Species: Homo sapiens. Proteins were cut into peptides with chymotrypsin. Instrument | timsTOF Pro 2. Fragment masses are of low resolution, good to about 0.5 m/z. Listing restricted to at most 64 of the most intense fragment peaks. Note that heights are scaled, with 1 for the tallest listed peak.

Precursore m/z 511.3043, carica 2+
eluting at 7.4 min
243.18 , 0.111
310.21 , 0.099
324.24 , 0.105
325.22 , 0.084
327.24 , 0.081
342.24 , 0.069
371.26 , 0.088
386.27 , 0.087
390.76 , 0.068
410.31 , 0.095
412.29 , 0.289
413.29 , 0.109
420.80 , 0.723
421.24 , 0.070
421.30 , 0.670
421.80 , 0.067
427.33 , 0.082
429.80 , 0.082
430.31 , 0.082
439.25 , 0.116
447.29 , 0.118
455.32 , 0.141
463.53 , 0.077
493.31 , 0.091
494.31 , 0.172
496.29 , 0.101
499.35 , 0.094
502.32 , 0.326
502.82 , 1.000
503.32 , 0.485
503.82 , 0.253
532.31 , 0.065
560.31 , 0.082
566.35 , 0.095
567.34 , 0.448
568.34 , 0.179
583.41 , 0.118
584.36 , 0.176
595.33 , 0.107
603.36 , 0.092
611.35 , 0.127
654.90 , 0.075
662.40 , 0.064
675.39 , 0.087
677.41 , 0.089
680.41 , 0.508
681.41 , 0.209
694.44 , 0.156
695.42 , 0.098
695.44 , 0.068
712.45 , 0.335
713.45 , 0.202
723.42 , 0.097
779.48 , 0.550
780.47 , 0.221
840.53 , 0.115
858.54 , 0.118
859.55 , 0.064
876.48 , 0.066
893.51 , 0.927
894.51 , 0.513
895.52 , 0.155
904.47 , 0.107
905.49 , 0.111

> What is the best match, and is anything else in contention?
1. KNVIKEKY (confident, 99%)

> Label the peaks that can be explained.
310.21	y_2
439.25	y_3
567.34	y_4
680.41	y_5
779.48	y_6
893.51	y_7
447.29	y_7^2
243.18	b_2
342.24	b_3
455.32	b_4
583.41	b_5
712.45	b_6
840.53	b_7
420.80	b_7^2
421.24	y_3-H2O
662.40	y_5-H2O
876.48	y_7-NH3
324.24	b_3-H2O
566.35	b_5-NH3
694.44	b_6-H2O
427.33	a_4
502.32	p-H2O^2
568.34	y_4+i
681.41	y_5+i
713.45	b_6+i
780.47	y_6+i
894.51	y_7+i

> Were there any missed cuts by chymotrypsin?
No site was missed.

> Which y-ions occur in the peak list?
y2, y3, y4, y5, y6 and y7.

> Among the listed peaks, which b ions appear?
b2, b3, b4, b5, b6 and b7.

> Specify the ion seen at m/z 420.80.
It is b_7^2 at m/z 420.80: the first 7 residues (KNVIKEK), charge 2+.